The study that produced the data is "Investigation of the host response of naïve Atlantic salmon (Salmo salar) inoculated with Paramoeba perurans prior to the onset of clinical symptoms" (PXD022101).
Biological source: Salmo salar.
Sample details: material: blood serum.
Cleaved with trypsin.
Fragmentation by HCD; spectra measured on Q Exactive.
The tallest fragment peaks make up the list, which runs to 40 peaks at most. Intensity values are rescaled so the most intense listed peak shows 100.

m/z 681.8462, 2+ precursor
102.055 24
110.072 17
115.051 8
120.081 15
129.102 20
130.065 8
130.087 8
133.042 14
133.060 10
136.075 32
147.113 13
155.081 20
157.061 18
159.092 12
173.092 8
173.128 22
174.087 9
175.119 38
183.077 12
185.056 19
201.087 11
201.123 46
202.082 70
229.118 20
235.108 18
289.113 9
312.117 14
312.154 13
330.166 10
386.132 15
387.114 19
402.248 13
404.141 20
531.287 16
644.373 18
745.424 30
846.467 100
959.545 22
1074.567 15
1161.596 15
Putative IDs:
#1 SNSDITTLENLR (very high)
Backbone bonds with an ion: 9 of 11; Protein: Serotransferrin (meltf, A0A1S3KL73); Residues: 451-462
Assigned peaks: 102.055 [imm(E)] | 174.087 [a2] | 175.119 [y1] | 185.056 [b2-NH3] | 201.123 [int. DI-CO] | 202.082 [b2] | 229.118 [int. DI] | 289.113 [b3] | 312.154 [int. DIT-H2O] | 330.166 [int. DIT] | 386.132 [b4-H2O] | 387.114 [b4-NH3] | 402.248 [y3] | 404.141 [b4] | 531.287 [y4] | 644.373 [y5] | 745.424 [y6] | 846.467 [y7] | 959.545 [y8] | 1074.567 [y9] | 1161.596 [y10]